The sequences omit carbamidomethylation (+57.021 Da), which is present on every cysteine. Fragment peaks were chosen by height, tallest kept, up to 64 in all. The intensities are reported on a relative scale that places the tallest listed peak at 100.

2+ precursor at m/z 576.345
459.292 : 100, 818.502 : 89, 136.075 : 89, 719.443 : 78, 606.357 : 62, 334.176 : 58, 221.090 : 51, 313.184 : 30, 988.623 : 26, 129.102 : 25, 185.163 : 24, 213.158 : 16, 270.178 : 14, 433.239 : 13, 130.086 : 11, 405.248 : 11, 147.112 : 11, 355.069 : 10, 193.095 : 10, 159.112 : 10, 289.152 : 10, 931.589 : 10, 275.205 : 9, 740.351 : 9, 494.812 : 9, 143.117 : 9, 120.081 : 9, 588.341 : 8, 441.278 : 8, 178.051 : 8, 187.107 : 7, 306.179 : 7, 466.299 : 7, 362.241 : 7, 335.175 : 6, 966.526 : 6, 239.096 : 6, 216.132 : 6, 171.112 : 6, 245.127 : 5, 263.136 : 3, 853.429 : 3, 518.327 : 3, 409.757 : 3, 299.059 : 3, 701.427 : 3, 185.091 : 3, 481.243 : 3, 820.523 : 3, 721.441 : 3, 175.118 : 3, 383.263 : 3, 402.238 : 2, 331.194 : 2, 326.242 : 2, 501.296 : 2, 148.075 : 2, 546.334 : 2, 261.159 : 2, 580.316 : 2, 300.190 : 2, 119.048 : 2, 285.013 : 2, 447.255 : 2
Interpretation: YGIVLFPSKK
Probability correct: 99%
Modifications: none
Chemical formula: C57H90N12O13
Monoisotopic mass: 1150.6750 Da
Cleavages seen: 9 of 9
Protein: Putative phosphoesterase YjcG (yjcG, O31629)
Order taken from the database: none
Peak assignments:
459.292 : 100 "y4", 818.502 : 89 "y7", 136.075 : 89 "imm. Y", 719.443 : 78 "y6", 606.357 : 62 "y5", 334.176 : 58 "b3", 221.090 : 51 "b2", 313.184 : 30 "int(PSK)", 988.623 : 26 "y9", 129.102 : 25 "y1-H2O", 185.163 : 24 "int(IV-CO)", 213.158 : 16 "int(IV)", 270.178 : 14 "int(GIV)", 433.239 : 13 "b4", 130.086 : 11 "y1-NH3", 405.248 : 11 "a4", 147.112 : 11 "y1", 355.069 : 10 "none", 193.095 : 10 "a2", 159.112 : 10 "none", 289.152 : 10 "none", 931.589 : 10 "y8", 275.205 : 9 "y2", 740.351 : 9 "none", 494.812 : 9 "y9²⁺", 143.117 : 9 "int(GI-CO)", 120.081 : 9 "imm. F", 588.341 : 8 "y5-H2O", 441.278 : 8 "y4-H2O", 178.051 : 8 "none", 187.107 : 7 "none", 306.179 : 7 "a3", 466.299 : 7 "y8²⁺", 362.241 : 7 "y3", 335.175 : 6 "none", 966.526 : 6 "none", 239.096 : 6 "none", 216.132 : 6 "int(SK)", 171.112 : 6 "int(GI)", 245.127 : 5 "int(FP)", 263.136 : 3 "none", 853.429 : 3 "none", 518.327 : 3 "none", 409.757 : 3 "y7²⁺", 299.059 : 3 "none", 701.427 : 3 "y6-H2O", 185.091 : 3 "int(PS)", 481.243 : 3 "none", 820.523 : 3 "none", 721.441 : 3 "none", 175.118 : 3 "none", 383.263 : 3 "int(GIVL)", 402.238 : 2 "none", 331.194 : 2 "none", 326.242 : 2 "int(IVL)", 501.296 : 2 "none", 148.075 : 2 "none", 546.334 : 2 "b5", 261.159 : 2 "int(LF)", 580.316 : 2 "none", 300.190 : 2 "none", 119.048 : 2 "none", 285.013 : 2 "none", 447.255 : 2 "none"

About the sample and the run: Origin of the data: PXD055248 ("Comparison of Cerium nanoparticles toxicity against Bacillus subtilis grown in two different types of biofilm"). Sample: Bacillus subtilis. The sample: strain: NCIB3610. The enzyme used for digestion was trypsin. The instrument used was Q Exactive.